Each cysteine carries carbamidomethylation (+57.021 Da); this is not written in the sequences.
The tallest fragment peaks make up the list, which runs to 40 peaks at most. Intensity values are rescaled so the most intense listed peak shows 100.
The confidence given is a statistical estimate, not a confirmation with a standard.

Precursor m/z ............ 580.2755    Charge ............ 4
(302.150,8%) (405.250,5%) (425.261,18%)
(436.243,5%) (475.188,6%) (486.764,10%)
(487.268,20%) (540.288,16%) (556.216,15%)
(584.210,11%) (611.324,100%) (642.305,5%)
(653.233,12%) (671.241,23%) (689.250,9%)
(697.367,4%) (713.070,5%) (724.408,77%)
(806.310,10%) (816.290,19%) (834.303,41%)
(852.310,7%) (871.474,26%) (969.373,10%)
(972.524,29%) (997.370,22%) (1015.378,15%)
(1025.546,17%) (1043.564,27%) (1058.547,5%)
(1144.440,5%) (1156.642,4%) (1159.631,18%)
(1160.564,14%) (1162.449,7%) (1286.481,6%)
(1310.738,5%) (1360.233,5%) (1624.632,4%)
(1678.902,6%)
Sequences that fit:
1. EGYDHSYYFIATFIADHIR, probability 99%
Theoretical neutral mass: 2317.0804 Da
Error: -3.2 ppm
Bonds covered: 11 of 18
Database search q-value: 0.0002
Taxon: Mus musculus
Order not shown by the fragments: E1-S6, H17-R19
Peak assignments: y(3) at 425.261; y(7)^2 at 436.243; y(8)^2 at 486.764; y(4) at 540.288; b(5)-18 at 584.210; y(5) at 611.324; b(6)-18 at 671.241; b(6) at 689.250; y(6) at 724.408; b(7)-18 at 834.303; b(7) at 852.310; y(7) at 871.474; y(8) at 972.524; b(8)-18 at 997.370; b(8) at 1015.378; y(9)-18 at 1025.546; y(9) at 1043.564; b(9)-18 at 1144.440; y(10) at 1156.642; b(9) at 1162.449

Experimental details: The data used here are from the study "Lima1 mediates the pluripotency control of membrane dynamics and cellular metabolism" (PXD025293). Species: Mus musculus. Conditions of this sample: treatment: proximity-dependent biotinylation of Lima1 interactors; extract: anti-biotin antibody enrichment of biotinylated peptides. Protease used: trypsin. The mass spectrometer was timsTOF Pro. Fragments with a clear isotope pattern were recalculated as singly charged ions.